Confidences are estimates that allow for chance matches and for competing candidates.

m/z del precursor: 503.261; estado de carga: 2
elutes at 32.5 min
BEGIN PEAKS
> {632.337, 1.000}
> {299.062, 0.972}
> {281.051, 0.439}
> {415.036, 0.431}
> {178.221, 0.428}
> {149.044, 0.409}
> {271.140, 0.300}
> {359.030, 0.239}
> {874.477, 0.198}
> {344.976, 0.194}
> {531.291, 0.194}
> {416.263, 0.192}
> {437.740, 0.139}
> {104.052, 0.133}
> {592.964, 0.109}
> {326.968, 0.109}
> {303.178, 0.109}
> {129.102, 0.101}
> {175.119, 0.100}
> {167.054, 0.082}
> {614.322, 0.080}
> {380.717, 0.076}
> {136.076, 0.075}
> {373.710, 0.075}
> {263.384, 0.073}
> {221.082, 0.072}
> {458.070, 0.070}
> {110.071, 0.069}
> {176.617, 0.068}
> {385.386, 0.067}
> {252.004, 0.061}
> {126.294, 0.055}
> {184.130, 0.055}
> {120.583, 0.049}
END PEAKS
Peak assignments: 175.119 (y1+), 303.178 (y2+), 416.263 (y3+), 531.291 (y4+), 632.337 (y5+), 874.477 (y6+), 437.740 (y6++), 614.322 (y5-H2O+), 104.052 (immonium M)
Peptide matches:
* MK[GG]TDIQR - 0.99
Elemental formula: C40H72N14O14S | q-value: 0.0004 | Taxon: Homo sapiens | Observed mass: 1004.507 Da | Order not fixed by the main ion series: none

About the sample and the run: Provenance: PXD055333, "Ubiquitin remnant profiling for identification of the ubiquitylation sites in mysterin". The biological material was derived from Homo sapiens. Recorded for this sample: strain: HEK293T; material: cells; genotype: mysterin RING finger mutant (H4014N) overexpression; extract: K-ε-GG ubiquitin remnant peptide enrichment. Proteolytic enzyme: trypsin. Recorded with HCD fragmentation (instrument: Orbitrap Fusion Lumos).